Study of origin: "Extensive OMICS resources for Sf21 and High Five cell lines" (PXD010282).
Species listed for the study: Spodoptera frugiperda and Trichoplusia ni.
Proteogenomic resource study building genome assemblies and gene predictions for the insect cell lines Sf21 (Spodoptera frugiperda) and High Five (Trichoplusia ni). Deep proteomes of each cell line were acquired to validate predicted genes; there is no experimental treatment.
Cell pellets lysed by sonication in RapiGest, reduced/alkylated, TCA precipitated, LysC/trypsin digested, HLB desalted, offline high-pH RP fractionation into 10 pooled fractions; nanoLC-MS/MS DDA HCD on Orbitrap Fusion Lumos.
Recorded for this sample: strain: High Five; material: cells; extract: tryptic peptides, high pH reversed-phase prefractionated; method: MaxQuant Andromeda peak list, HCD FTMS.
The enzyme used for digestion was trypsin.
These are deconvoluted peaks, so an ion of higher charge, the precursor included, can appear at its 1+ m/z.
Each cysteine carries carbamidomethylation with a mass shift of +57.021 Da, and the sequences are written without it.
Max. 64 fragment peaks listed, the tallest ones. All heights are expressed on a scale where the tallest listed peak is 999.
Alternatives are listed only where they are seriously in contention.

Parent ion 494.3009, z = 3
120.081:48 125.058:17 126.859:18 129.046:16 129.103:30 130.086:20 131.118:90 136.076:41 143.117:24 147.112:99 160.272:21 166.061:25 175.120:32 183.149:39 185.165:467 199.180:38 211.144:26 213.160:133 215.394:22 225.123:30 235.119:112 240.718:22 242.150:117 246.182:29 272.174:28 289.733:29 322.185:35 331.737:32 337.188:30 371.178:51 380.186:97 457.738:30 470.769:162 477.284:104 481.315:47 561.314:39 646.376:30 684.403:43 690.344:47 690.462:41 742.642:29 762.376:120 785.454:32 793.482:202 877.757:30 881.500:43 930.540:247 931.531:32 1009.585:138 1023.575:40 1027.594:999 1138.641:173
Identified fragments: 129.103 [y1-H2O], 130.086 [y1-NH3], 136.076 [imm Y], 147.112 [y1], 185.165 [a2], 213.160 [b2], 235.119 [int(PH)], 242.150 [int(IQ)], 246.182 [y2], 684.403 [y12++], 793.482 [y7], 930.540 [y8], 1009.585 [y9-H2O], 1027.594 [y9]
Match: LVIQPHGITYLVK [0.99]
Modified residues: none | Elemental formula: C71H117N17O17 | Theoretical neutral mass: 1479.8813 Da | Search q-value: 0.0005 | Protein: 26S proteasome non-ATPase regulatory subunit 5 (LOC113500662, A0A7E5WAV8)